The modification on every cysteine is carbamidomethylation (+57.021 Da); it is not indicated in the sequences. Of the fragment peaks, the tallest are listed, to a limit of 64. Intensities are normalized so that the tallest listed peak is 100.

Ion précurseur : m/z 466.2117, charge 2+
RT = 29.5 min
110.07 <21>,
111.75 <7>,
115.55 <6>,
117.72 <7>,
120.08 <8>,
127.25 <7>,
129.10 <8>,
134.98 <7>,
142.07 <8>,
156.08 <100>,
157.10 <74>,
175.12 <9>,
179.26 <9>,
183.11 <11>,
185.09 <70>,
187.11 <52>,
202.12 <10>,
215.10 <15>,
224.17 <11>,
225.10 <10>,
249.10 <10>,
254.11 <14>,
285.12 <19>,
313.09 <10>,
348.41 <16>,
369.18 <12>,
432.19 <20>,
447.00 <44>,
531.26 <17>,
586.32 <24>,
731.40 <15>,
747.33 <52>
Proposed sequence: SPSEVFEH
Probability: 99%
Mass error: +0.6 ppm
From protein: tRNA-specific adenosine deaminase 2 (ADAT2, Q7Z6V5)
Organism: Homo sapiens
Assignments: y(1) = 156.08 | a(2) = 157.10 | b(2) = 185.09 | y(6) = 747.33 | imm H = 110.07 | y(3) = 432.19 | y(2) = 285.12 | y(4) = 531.26 | b(3)-H2O = 254.11 | imm F = 120.08

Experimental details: The sample derives from Homo sapiens. MS2 fragmentation method: HCD.